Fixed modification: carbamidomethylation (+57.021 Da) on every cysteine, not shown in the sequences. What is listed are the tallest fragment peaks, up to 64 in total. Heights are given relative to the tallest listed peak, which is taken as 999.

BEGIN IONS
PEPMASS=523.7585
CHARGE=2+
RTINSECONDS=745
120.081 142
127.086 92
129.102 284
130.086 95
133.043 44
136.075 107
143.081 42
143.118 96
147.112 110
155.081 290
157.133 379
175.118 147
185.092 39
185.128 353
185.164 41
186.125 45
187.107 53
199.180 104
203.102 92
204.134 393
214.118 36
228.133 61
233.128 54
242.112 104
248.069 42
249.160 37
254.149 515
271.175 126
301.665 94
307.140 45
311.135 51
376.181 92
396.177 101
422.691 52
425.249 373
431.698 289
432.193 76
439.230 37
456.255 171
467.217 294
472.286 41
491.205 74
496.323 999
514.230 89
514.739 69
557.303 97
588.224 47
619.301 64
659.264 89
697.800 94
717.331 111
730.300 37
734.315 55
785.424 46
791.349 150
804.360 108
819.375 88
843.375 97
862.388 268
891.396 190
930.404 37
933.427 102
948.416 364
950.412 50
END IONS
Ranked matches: {"LAAGDKDGDGK": "99%"}
Modifications: none | Calculated monoisotopic mass: 1045.5040 Da | Matched intensity: 37% | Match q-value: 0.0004 | Measured neutral mass: 1045.502 Da | Cleavage: one end was not made by the enzyme | Order not shown by the fragments: G4-D5, G8-D9
Ion assignments:
y_1: 147.112
y_2: 204.134
y_4: 376.181
y_5: 491.205
y_6: 619.301
y_8: 791.349
y_8^2: 396.177
y_9: 862.388
y_9^2: 431.698
y_10: 933.427
y_10^2: 467.217
b_2: 185.128
b_9: 843.375
y_1-H2O: 129.102
y_1-NH3: 130.086
y_2-H2O: 186.125
y_2-NH3: 187.107
y_9-H2O^2: 422.691
a_2: 157.133

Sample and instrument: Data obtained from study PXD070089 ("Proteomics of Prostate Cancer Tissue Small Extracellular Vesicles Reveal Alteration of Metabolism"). Taxonomy: Mus musculus. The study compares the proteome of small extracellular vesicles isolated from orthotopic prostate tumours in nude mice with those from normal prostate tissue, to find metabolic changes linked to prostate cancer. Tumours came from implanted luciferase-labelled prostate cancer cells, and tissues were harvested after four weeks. Recorded for this sample: material: prostate tissue small extracellular vesicles; extract: ultracentrifugation with iodixanol density cushion. Peptides were generated by digestion with trypsin. Run on Q Exactive HF, fragmented with HCD.